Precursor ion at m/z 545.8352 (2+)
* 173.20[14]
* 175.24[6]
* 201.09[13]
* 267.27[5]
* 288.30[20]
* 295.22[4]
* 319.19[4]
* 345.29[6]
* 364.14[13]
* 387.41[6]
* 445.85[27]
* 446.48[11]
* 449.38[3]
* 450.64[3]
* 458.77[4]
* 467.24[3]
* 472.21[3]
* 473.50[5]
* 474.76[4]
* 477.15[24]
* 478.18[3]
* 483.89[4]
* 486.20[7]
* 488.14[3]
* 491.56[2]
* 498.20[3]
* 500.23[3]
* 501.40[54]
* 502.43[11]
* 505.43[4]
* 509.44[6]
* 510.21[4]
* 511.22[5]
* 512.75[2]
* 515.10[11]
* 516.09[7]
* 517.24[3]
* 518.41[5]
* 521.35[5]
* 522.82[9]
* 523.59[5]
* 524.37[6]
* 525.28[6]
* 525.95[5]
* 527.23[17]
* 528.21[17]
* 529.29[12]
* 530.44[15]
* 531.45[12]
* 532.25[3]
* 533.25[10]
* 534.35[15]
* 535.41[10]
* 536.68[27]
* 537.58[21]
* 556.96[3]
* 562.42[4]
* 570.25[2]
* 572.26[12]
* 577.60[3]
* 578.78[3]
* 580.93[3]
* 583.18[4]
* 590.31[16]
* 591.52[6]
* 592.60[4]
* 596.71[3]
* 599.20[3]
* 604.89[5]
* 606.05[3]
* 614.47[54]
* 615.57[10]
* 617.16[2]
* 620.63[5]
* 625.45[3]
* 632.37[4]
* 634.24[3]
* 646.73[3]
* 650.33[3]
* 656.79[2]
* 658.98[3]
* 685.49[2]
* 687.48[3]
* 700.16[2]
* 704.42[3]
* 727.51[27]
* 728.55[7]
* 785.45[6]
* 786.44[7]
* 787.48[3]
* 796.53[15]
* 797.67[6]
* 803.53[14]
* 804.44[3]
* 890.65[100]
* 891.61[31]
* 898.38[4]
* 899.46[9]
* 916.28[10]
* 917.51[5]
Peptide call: SIYILNVIR, firm
Monoisotopic mass: 1089.6546 Da
Intensity explained: 56%
Cleavages seen: 7 of 8
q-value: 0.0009
Protein's organism: Saccharomyces cerevisiae
Order not shown by the fragments: S1-I2
Ion assignments:
175.24: y1+
288.30: y2+
387.41: y3+
501.40: y4+
614.47: y5+
727.51: y6+
890.65: y7+
445.85: y7++
201.09: b2+
364.14: b3+
477.15: b4+
590.31: b5+
704.42: b6+
803.53: b7+
572.26: b5-H2O+
687.48: b6-NH3+
785.45: b7-H2O+
786.44: b7-NH3+
899.46: b8-NH3+
173.20: a2+
536.68: prec-H2O++
478.18: b4+ isotope
502.43: y4+ isotope
615.57: y5+ isotope
728.55: y6+ isotope
787.48: b7-NH3+ isotope
804.44: b7+ isotope
891.61: y7+ isotope

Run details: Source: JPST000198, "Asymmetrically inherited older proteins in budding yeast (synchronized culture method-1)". Species sampled: Saccharomyces cerevisiae. Recorded for this sample: material: mother cells; treatment: alpha-factor synchronization; time: one cell cycle after G1 release; fraction: fraction 21. Protease: trypsin. Instrument of acquisition: LTQ Orbitrap. Low-resolution MS/MS; allow 0.5 m/z on fragment masses.